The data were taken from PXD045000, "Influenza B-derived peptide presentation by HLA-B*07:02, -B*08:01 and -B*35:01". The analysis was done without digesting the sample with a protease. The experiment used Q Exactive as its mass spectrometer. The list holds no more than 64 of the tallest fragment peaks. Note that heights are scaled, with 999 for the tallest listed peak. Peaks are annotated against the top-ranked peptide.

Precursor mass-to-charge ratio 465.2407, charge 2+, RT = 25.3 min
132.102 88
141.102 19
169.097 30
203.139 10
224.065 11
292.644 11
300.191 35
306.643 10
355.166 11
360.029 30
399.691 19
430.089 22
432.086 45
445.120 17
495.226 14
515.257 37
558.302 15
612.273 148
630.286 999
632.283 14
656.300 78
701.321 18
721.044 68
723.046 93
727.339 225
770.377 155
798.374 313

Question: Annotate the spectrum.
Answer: 132.102: y1 +L | 203.139: y2 +A | 300.191: y3 +P | 515.257: b5 | 630.286: b6 +D | 727.339: b7 +P | 798.374: b8 +A | 399.691: b8++ | 612.273: b6-H2O | 306.643: b6-H2O++ | 355.166: b7-H2O++ | 770.377: a8 | 141.102: int(PA-CO) | 169.097: int(PA)

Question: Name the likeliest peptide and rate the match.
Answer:
1. SAREADPAL (prob. 99%)

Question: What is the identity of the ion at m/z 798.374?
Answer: mz=798.374; ion=b8; description=the first 8 residues (SAREADPA), charge 1+

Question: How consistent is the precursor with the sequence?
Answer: Theoretical m/z = 465.2380, thus error = +5.8 ppm.

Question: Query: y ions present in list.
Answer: y1, y2 and y3.